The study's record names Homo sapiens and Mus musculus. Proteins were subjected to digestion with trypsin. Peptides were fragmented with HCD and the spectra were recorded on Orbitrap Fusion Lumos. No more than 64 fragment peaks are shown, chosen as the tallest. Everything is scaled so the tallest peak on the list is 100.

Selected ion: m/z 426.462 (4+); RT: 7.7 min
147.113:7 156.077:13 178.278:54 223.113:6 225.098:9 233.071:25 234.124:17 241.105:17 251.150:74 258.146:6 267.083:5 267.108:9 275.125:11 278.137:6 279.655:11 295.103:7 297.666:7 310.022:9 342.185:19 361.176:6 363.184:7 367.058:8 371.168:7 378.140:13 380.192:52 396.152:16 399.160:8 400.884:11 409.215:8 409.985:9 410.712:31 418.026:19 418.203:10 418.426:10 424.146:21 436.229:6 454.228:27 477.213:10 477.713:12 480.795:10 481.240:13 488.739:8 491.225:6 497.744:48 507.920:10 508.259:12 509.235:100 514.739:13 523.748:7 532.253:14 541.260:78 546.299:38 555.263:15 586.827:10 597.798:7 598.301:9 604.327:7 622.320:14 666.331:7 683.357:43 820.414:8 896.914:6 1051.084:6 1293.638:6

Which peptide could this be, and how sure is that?
1) LHEELSSSHHNREK, probability 99%

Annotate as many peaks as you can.
b4 (509.235) | y9(2+) (541.260) | b2 (251.150) | b3 (380.192) | y8(2+) (497.744) | y5 (683.357) | y4 (546.299) | y6(2+) (410.712) | y7(2+) (454.228) | y5(2+) (342.185) | HEE internal (396.152) | b5 (622.320) | y9-H2O(2+) (532.253) | a4 (481.240) | HEE-H2O internal (378.140) | HH internal (275.125) | HE internal (267.108) | y10(2+) isotope (598.301) | SH internal (225.098) | y8-H2O(2+) (488.739) | SSSH internal (399.160) | y6 (820.414) | y10(2+) (597.798) | y5-NH3 (666.331) | y1 (147.113) | b4-H2O (491.225) | y2-H2O (258.146) | y9(3+) (361.176)

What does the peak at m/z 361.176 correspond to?
m/z 361.176 corresponds to y9(3+), i.e. the last 9 residues (SSSHHNREK), charge 3+.

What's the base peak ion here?
That's b4 at m/z 509.235, in other words the first 4 residues (LHEE), charge 1+.

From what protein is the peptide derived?
Corepressor interacting with RBPJ 1 (CIR1, Q86X95, Homo sapiens), residues 318 to 331.